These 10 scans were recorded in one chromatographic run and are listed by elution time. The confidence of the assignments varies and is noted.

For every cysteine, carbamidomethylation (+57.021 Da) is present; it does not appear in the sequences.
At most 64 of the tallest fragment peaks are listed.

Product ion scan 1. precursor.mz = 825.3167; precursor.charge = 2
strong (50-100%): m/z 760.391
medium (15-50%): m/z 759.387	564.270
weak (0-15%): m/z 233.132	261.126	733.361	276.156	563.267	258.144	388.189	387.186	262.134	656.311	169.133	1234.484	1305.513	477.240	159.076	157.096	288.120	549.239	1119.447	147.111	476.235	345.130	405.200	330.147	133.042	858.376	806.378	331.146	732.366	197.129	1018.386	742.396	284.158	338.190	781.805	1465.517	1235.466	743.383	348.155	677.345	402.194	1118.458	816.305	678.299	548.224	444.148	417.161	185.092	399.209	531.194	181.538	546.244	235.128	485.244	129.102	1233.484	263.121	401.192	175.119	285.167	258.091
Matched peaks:
mz,ion
656.31,y5
1234.48,y10
1305.51,y11
157.10,a2
1119.45,y9
133.04,immonium C(cam)
858.38,y7
1018.39,y8
781.81,y13²⁺
1465.52,y12
816.31,precursor-H2O²⁺
185.09,b2
399.21,y3
531.19,b5
175.12,y1
Peptide call: SPCADTCSN[Deamidated]QEHSR, fairly high

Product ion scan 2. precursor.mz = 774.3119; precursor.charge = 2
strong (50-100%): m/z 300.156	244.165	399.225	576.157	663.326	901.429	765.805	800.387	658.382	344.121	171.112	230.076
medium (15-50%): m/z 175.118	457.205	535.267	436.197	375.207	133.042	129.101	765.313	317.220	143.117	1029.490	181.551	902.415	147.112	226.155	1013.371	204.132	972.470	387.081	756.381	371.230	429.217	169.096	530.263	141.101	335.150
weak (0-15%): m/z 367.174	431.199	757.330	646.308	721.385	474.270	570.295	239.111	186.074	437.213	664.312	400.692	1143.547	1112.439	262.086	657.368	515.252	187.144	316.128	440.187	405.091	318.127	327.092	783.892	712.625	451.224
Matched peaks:
mz,ion
576.16,b5
663.33,y5
901.43,y7
765.81,precursor-NH3²⁺
800.39,y6
175.12,y1
535.27,y4
436.20,y3
133.04,a1
765.31,precursor-H2O²⁺
1029.49,y9
1013.37,b9
972.47,y8
335.15,y2
367.17,internal-THQ
646.31,y5-NH3
400.69,y6²⁺
1112.44,b10
262.09,b2
515.25,y9²⁺
318.13,y2-NH3
451.22,y7²⁺
Peptide call: CTCN[Ammonia-loss]GATHQVTCR, low

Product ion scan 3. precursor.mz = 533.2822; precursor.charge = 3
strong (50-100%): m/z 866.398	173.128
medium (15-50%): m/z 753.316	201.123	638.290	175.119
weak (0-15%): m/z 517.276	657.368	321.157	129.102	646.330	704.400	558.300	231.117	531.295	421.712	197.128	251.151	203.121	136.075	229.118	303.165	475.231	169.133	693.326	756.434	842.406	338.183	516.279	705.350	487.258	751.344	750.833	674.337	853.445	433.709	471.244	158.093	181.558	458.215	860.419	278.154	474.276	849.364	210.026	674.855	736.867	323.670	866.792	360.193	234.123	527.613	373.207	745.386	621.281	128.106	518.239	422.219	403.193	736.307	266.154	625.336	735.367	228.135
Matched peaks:
mz,ion
129.10,y1-H2O
646.33,y6
531.30,y5
421.71,y8-H2O²⁺
251.15,b2
842.41,y8-H2O
338.18,b3
487.26,y9²⁺
674.34,y13²⁺
853.45,b8
860.42,y8
474.28,y4
323.67,y6²⁺
527.61,precursor-NH3³⁺
373.21,y7²⁺
745.39,y7
266.15,y5²⁺
625.34,b6
Peptide call: LHSISSIDVN[Deamidated]GGNRK, fairly high

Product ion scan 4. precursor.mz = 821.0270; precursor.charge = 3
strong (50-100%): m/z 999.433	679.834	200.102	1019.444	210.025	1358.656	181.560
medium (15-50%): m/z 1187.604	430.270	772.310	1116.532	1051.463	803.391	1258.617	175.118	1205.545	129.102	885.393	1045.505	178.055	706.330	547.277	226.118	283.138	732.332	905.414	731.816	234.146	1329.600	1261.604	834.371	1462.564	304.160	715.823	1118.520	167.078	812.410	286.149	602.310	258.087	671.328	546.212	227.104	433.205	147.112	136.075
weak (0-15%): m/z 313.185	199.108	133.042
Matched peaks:
mz,ion
999.43,b8
1019.44,y8
772.31,b6
175.12,y1
1205.55,y10
885.39,b7
706.33,y5
905.41,y7
731.82,y12²⁺
834.37,y6
304.16,y2
1118.52,y9
286.15,y2-H2O
546.21,b4
433.21,y3
133.04,immonium C(cam)
Peptide call: NCRN[Deamidated]PELNPCSVNAQCIEER, low; alternatively N[Deamidated]CRNPELNPCSVNAQCIEER, very low
The peaks do not settle the modification site.

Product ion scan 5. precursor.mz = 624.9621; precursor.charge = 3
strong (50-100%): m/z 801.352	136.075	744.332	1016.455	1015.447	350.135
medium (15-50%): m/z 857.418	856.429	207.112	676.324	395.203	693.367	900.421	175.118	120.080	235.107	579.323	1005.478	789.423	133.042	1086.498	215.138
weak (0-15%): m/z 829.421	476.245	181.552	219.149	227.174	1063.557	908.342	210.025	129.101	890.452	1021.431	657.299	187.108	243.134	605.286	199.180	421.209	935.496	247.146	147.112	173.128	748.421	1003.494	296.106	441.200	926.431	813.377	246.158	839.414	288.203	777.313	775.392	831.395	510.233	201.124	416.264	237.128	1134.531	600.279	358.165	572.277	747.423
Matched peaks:
mz,ion
136.08,immonium Y
744.33,b7
1016.46,y7
857.42,b8
856.43,y6
693.37,y5
175.12,y1
579.32,y4
133.04,immonium C(cam)
829.42,a8
839.41,b8-H2O
288.20,y2
416.26,y3
600.28,b5
572.28,a5
Peptide call: N[Deamidated]REQASGLCYNYQIR, fairly high; alternatively NREQ[Deamidated]ASGLCYNYQIR, very low
The peaks do not settle the modification site.

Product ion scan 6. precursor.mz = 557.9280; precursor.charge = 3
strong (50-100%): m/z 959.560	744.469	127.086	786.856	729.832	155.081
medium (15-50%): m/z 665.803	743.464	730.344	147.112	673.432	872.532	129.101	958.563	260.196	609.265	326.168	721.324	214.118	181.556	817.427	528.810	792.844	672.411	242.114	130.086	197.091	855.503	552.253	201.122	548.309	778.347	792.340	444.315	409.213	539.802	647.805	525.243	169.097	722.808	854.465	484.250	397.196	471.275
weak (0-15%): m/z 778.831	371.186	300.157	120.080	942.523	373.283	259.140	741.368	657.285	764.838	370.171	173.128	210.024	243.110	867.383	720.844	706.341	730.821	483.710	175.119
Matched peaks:
mz,ion
786.86,y14²⁺
729.83,y13²⁺
665.80,y12²⁺
147.11,y1
129.10,y1-H2O
609.27,y11²⁺
721.32,y13-NH3²⁺
214.12,b2
130.09,y1-NH3
197.09,b2-NH3
552.25,precursor-NH3³⁺
778.35,y14-NH3²⁺
657.29,y12-NH3²⁺
Peptide call: VNQIGSVTESLQACK with a calcium ion in place of two protons (+37.947 Da) (unlocalised), very low; alternatively VNQIGSVTESIQACK with a calcium ion in place of two protons (+37.947 Da) (unlocalised), very low
Leucine and isoleucine cannot be told apart here.

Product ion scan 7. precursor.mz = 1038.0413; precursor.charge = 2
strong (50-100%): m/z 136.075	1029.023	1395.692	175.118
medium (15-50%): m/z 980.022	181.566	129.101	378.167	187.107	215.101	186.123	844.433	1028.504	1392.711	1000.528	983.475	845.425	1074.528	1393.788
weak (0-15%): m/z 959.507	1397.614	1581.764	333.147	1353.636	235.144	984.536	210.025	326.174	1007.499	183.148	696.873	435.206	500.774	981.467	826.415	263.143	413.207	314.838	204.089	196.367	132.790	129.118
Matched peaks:
mz,ion
136.08,immonium Y
1029.02,precursor-NH3²⁺
1395.69,y12-NH3
175.12,y1
980.02,y17²⁺
378.17,b3
187.11,a2
215.10,b2
186.12,internal-GK
844.43,y7
1000.53,y8
1074.53,b10
959.51,b9
435.21,y3
826.42,y7-H2O
Peptide call: DVYVGKPSLDRPIQAMER with an M+1 precursor, fairly high

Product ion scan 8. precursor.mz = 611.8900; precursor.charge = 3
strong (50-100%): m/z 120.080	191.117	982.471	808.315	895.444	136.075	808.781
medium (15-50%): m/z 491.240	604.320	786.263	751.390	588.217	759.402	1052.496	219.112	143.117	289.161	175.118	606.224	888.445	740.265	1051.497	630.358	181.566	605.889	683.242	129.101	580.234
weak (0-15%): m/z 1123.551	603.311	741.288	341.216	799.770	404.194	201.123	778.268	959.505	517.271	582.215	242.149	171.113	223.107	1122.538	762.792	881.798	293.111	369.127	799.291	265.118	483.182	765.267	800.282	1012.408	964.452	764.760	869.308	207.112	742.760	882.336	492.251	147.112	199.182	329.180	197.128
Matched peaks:
mz,ion
120.08,immonium F
191.12,a2
136.08,immonium Y
219.11,b2
175.12,y1
606.22,precursor-NH3³⁺
740.27,y6
605.89,precursor-H2O³⁺
683.24,y11²⁺
580.23,y5
799.77,y13-NH3²⁺
881.80,y14²⁺
765.27,y12²⁺+i
764.76,y12²⁺
869.31,y7
Peptide call: AFSYTEVEECGCMGR + a calcium ion in place of two protons (+37.947 Da) (site open), medium

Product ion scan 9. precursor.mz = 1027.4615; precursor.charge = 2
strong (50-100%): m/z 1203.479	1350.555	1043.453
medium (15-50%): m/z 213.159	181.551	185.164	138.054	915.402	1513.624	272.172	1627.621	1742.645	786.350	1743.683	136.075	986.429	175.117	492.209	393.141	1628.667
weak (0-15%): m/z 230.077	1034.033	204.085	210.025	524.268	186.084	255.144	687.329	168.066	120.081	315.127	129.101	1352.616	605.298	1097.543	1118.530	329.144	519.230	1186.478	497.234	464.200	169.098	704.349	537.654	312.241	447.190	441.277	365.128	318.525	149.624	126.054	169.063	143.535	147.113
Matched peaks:
mz,ion
1203.48,y11
1350.56,y12
1043.45,y10
213.16,b2
185.16,a2
915.40,y8
1513.62,y13
272.17,y2
1627.62,y14
1742.65,y15
786.35,y7
136.08,immonium Y
986.43,y9
175.12,y1
492.21,internal-VDNY
393.14,internal-DNY
230.08,internal-DN
524.27,b5-NH3
255.14,y2-NH3
687.33,b6-NH3
120.08,immonium F
329.14,internal-VDN
519.23,y4
1186.48,y11-NH3
704.35,b6
365.13,internal-FCG
Peptide call: VLVDNYFCGAED[Dehydrated]GLSCPR, fairly high

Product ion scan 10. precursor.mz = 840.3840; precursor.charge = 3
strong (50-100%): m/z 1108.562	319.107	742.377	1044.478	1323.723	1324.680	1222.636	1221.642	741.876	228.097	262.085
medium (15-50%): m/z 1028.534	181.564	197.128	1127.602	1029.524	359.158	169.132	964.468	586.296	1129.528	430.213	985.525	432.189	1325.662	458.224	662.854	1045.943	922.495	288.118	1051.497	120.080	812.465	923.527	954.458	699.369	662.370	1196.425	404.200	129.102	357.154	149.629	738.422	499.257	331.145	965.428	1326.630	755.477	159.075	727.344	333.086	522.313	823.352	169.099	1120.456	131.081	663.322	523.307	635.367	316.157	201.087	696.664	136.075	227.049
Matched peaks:
mz,ion
319.11,b3
1044.48,y19²⁺
1323.72,y12
262.09,b2
1028.53,y9
1127.60,y10
964.47,y18²⁺
586.30,y5
1129.53,y21²⁺
432.19,b4
120.08,immonium F
812.47,y7
699.37,y6
662.37,y12²⁺
1196.43,b11
129.10,y1-H2O
499.26,y4
331.15,internal-CGL
333.09,internal-CGD
Peptide call: TCGLCGDFN[Ammonia-loss]GMPVVSELLSHNTK, medium

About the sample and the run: The sample derives from Homo sapiens. Digest: trypsin. Note that the data were acquired on Orbitrap Eclipse with HCD fragmentation.